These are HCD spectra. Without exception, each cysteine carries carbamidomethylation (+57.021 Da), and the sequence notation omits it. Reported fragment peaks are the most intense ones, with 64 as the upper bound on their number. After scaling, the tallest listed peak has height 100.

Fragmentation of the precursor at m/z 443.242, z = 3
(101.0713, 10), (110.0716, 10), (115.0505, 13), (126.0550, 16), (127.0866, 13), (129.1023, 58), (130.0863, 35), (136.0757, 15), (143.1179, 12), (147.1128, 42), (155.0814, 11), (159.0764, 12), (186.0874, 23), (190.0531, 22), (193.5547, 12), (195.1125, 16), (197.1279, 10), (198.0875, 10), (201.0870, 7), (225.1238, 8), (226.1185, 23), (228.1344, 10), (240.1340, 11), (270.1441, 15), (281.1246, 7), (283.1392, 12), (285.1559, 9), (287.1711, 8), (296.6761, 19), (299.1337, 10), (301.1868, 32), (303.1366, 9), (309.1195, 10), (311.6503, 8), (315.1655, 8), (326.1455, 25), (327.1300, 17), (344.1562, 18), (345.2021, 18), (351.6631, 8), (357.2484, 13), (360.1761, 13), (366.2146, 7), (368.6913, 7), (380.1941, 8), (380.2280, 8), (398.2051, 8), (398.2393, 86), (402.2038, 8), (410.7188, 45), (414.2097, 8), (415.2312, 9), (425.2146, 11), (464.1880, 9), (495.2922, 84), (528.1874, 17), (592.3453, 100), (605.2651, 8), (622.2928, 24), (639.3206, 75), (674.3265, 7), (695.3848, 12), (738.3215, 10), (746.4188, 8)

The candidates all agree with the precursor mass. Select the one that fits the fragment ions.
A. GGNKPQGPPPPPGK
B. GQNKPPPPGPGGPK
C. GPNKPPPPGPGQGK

A = GGNKPQGPPPPPGK.

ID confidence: almost certain, 99%
Identified fragments: 101.0713 is immonium Q; 115.0505 is b2; 127.0866 is int GP-CO; 129.1023 is y1-H2O; 130.0863 is y1-NH3; 147.1128 is y1; 155.0814 is int GP; 186.0874 is int QG; 195.1125 is int PP; 226.1185 is int PQ; 283.1392 is b6-NH3^2+; 296.6761 is y6^2+; 301.1868 is y3; 311.6503 is b7-NH3^2+; 345.2021 is y7^2+; 360.1761 is b8-NH3^2+; 368.6913 is b8^2+; 380.1941 is int PQGP; 380.2280 is y4-H2O; 398.2393 is y4; 495.2922 is y5; 592.3453 is y6; 622.2928 is b7-NH3; 639.3206 is b7; 746.4188 is y8